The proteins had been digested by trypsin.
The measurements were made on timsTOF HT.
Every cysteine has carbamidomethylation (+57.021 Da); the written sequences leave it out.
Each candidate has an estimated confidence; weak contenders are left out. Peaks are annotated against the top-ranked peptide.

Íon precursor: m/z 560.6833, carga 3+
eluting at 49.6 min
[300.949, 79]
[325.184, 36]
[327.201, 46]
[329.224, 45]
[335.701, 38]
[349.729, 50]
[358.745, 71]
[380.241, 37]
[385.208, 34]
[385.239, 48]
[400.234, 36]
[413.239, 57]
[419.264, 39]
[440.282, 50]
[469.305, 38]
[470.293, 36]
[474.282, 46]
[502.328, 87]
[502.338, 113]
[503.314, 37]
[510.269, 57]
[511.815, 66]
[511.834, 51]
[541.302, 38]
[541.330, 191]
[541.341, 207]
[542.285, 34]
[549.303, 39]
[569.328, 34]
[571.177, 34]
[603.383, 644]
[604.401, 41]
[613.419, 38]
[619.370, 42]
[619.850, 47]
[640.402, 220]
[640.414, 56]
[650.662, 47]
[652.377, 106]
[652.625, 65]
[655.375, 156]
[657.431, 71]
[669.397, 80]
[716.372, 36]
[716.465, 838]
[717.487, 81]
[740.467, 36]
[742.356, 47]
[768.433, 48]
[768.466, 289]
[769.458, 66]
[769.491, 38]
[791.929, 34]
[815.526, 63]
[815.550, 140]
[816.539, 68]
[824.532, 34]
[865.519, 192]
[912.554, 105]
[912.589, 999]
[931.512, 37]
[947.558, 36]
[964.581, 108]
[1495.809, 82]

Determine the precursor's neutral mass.
With 1.00728 as the proton mass, (m/z − 1.00728) × 3 = 1679.028 Da.

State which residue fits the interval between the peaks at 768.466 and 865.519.
The separation is 97.053, consistent with proline (P) at residue mass 97.053.

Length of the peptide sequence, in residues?
A total of 15 residues.

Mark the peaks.
internal VQP: 325.184
a3: 329.224
y6-H2O(2+): 349.729
internal EIAV: 413.239
b4: 470.293
b9-NH3(2+): 474.282
y4: 502.338
y9-H2O(2+): 511.815
b5: 541.330
y5: 603.383
b6: 640.402
y6: 716.465
a7: 740.467
b7: 768.466
y7: 815.526
b8: 865.519
y8: 912.589
b9-NH3: 947.558
b9: 964.581

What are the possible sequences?
VKEIAVQPVITTILR (confidence 99%)

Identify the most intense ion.
The ion at m/z 912.589 is y8, corresponding to the last 8 residues (PVITTILR), charge 1+.